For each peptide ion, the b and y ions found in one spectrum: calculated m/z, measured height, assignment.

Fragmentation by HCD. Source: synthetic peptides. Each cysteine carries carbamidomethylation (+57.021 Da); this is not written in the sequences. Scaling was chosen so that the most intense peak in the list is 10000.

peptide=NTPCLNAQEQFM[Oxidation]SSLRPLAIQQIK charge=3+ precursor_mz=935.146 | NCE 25
peak 1294.670 I=6338 <y22^2>
peak 1246.143 I=1180 <y21^2>
peak 1166.128 I=4126 <y20^2>
peak 1109.586 I=6968 <y19^2>
peak 1052.565 I=4846 <y18^2>
peak 1017.046 I=4177 <y17^2>
peak 953.017 I=3467 <y16^2>
peak 888.495 I=2949 <y15^2>
peak 824.466 I=1853 <y14^2>
peak 771.345 I=553 <b7>
peak 750.932 I=924 <y13^2>
peak 700.435 I=461 <y6>
peak 677.414 I=1351 <y12^2>
peak 633.898 I=749 <y11^2>
peak 629.398 I=369 <y5>
peak 590.382 I=481 <y10^2>
peak 586.265 I=1355 <b5>
peak 533.840 I=399 <y9^2>
peak 516.314 I=991 <y4>
peak 473.181 I=881 <b4>
peak 388.255 I=801 <y3>
peak 313.151 I=677 <b3>
peak 260.197 I=1243 <y2>
peak 216.098 I=10000 <b2>
peak 147.113 I=1151 <y1>

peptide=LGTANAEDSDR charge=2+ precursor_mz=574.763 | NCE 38
peak 1035.434 I=5439 <y10>
peak 978.412 I=1564 <y9>
peak 877.365 I=8037 <y8>
peak 806.328 I=9639 <y7>
peak 692.285 I=8350 <y6>
peak 621.247 I=7607 <y5>
peak 492.205 I=5835 <y4>
peak 377.178 I=7119 <y3>
peak 272.160 I=2666 <b3>
peak 175.119 I=10000 <y1>
peak 171.113 I=4412 <b2>

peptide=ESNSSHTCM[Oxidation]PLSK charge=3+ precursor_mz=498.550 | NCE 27
peak 852.395 I=1733 <y7>
peak 682.800 I=3777 <y12^2>
peak 639.284 I=5903 <y11^2>
peak 591.317 I=2075 <y5>
peak 582.263 I=10000 <y10^2>
peak 538.747 I=6577 <y9^2>
peak 495.231 I=2686 <y8^2>
peak 444.282 I=6909 <y4>
peak 234.145 I=2227 <y2>
peak 222.644 I=1577 <y4^2>
peak 147.113 I=2539 <y1>